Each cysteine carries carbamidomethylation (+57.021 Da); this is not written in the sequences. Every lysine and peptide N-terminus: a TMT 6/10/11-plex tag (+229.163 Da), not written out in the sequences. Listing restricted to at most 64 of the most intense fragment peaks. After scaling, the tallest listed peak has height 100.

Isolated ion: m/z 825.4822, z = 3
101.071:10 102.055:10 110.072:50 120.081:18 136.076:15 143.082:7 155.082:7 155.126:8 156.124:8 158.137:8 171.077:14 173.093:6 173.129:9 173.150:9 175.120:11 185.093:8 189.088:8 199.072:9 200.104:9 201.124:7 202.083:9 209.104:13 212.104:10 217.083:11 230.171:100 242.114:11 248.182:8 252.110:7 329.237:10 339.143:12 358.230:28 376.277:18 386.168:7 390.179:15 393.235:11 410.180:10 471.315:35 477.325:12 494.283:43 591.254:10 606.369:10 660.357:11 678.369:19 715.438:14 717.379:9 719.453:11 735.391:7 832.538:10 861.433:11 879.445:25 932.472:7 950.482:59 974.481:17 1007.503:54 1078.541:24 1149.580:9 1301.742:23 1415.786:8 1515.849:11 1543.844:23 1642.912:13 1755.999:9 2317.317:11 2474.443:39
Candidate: VEELKEDNQVLLETK 90%
Calculated mass: 2473.4248 Da; Intensity explained: 30%; Cleavages seen: 9 of 14; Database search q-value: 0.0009; Taxon: Homo sapiens; Precursor neutral mass: 2473.425 Da
Peak assignments:
  376.277 y1+
  477.325 y2+
  606.369 y3+
  719.453 y4+
  832.538 y5+
  329.237 b1+
  1301.742 b7+
  1415.786 b8+
  1543.844 b9+
  1642.912 b10+
  1755.999 b11+
  1515.849 a9+
  2474.443 p+
  101.071 imm. Q
  102.055 imm. E
  230.171 tag ion

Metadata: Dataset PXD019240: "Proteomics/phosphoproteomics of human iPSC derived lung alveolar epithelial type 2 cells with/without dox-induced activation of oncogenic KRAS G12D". This one is from Homo sapiens. Recorded for this sample: strain: iPSC line with NKX2-1 GFP and SFTPC tdTomato reporters; material: iPSC-derived alveolar epithelial type 2 cells; genotype: doxycycline-inducible KRAS G12D in AAVS1; extract: whole proteome; tmt mix: doxycycline vs vehicle. Proteins were cut into peptides with trypsin. Spectra from Q Exactive HF-X. Fragments with a clear isotope pattern were recalculated as singly charged ions.